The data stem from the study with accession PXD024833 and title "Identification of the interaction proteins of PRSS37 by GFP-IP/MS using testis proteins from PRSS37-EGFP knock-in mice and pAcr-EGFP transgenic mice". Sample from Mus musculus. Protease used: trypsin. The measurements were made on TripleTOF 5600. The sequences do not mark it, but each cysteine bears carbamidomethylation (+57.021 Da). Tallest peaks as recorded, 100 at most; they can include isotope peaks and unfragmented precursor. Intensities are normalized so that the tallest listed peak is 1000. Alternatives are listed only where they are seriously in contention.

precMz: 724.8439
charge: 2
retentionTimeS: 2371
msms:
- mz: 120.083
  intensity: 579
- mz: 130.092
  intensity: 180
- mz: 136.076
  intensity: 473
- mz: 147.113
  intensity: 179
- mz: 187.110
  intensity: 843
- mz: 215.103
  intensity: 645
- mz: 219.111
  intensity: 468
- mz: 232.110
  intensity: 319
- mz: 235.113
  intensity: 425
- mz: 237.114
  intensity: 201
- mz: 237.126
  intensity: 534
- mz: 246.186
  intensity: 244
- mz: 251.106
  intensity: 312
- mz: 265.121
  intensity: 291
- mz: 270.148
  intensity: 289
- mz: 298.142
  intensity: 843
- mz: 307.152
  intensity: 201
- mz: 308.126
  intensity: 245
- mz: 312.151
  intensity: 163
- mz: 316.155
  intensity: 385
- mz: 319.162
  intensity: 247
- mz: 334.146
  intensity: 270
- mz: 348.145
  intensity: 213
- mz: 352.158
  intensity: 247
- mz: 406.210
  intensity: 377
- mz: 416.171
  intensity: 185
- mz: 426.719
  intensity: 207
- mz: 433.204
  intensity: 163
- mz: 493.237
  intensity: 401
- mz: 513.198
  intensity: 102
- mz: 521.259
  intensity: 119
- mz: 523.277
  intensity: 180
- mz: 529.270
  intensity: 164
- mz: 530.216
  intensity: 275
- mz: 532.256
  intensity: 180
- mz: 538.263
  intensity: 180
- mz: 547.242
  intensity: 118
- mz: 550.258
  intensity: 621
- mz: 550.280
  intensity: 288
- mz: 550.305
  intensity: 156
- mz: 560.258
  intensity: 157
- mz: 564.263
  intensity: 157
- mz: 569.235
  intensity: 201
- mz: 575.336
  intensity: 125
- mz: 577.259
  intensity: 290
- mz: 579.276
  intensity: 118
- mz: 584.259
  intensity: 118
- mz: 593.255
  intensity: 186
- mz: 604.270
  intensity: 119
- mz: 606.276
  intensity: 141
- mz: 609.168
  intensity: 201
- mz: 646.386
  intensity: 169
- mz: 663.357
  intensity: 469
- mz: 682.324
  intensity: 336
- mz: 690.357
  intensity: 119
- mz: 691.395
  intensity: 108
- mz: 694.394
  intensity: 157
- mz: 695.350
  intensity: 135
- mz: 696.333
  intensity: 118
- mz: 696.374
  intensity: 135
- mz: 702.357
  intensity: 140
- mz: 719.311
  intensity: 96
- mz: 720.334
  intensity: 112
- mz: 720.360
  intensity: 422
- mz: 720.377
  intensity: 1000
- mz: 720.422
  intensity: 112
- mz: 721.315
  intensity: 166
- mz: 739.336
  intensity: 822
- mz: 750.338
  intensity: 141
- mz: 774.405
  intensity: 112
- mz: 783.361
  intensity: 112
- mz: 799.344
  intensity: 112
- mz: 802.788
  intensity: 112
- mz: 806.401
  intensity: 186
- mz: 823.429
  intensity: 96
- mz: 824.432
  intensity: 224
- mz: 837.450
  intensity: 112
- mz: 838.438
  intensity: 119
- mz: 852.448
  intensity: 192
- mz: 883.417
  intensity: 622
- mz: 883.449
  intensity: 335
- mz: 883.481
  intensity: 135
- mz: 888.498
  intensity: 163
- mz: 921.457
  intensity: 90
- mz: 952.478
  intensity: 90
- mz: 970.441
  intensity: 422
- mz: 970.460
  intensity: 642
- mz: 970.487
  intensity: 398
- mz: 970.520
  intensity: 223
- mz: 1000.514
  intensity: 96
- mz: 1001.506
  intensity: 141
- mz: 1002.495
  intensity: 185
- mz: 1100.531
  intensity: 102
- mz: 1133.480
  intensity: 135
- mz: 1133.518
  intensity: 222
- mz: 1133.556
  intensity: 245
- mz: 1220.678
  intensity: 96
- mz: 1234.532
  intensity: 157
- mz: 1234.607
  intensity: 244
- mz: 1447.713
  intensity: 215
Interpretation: DVTYSYGLGSCVK (99%)
Precursor error: +5.5 ppm; Intensity explained: 32%; Backbone bonds with an ion: 11 of 12; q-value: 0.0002; Protein match: Outer dense fiber protein 1 (Odf1, Q61999); Residues: 171-183; Species: Mus musculus; Residues whose order the peaks leave open: D1-V2
Labelled peaks:
- 136.076: Imm-Y
- 147.113: y(1)
- 187.110: a(2)
- 215.103: b(2)
- 246.186: y(2)
- 298.142: b(3)-H2O
- 308.126: int(SYG)
- 316.155: b(3)
- 406.210: y(3)
- 493.237: y(4)
- 532.256: y(5)-H2O
- 550.258: y(5)
- 663.357: y(6)
- 702.357: y(7)-H2O
- 720.377: y(7)
- 883.449: y(8)
- 970.460: y(9)
- 1133.518: y(10)